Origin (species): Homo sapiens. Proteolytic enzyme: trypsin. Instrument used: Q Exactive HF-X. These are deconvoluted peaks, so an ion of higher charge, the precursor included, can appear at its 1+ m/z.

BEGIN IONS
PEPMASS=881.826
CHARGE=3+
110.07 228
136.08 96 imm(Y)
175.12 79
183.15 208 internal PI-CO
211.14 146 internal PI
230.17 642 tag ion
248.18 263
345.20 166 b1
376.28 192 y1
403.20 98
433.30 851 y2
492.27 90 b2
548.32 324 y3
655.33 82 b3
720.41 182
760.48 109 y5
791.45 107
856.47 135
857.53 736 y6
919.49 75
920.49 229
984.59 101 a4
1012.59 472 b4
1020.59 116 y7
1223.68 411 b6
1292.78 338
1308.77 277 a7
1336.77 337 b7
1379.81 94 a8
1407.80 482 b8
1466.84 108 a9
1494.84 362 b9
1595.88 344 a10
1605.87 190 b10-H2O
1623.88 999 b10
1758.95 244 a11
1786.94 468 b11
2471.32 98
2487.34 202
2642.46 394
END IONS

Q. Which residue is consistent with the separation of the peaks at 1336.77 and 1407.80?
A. Delta = 71.03; match: alanine (A) (residue mass 71.04).

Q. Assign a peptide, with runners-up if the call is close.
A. [TMT6plex]-DFYK[TMT6plex]PNLASEYPIVDGK[TMT6plex]
Confidence: 99%
Other possibilities: nothing close

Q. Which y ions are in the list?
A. y1, y2, y3, y5, y6 and y7.

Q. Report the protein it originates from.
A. Hydroxymethylglutaryl-CoA synthase, mitochondrial (HMGCS2, P54868), residues 240 to 256.

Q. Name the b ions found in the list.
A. b1, b2, b3, b4, b6, b7, b8, b9, b10 and b11.

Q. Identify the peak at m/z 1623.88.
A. Ion: b10. m/z: 1623.88. Corresponds to the first 10 residues (DFYKPNLASE), charge 1+.